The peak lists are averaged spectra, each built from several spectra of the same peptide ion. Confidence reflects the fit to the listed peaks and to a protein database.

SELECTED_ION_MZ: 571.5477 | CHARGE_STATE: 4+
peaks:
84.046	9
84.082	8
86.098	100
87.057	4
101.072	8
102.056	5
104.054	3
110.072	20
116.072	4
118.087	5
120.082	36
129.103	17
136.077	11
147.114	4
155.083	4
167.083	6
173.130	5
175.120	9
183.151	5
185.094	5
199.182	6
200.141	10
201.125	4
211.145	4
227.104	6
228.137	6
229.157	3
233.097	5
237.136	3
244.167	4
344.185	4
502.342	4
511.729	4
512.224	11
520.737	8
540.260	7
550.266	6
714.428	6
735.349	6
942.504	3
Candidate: EMLLDAIEHPEKYPN[Deamidated]LTIR
Match confidence: tentative, 60%
Competing matches: -
Identified fragments: 175.120 is y1 | 502.342 is y4 | 714.428 is y6 | 102.056 is a1 | 233.097 is a2 | 227.104 is int PE | 84.046 is immonium E-H2O | 84.082 is immonium K-NH3 | 86.098 is immonium L/I | 104.054 is immonium M | 110.072 is immonium H | 136.077 is immonium Y

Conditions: Sample: Escherichia coli. Spectra were acquired by HCD fragmentation.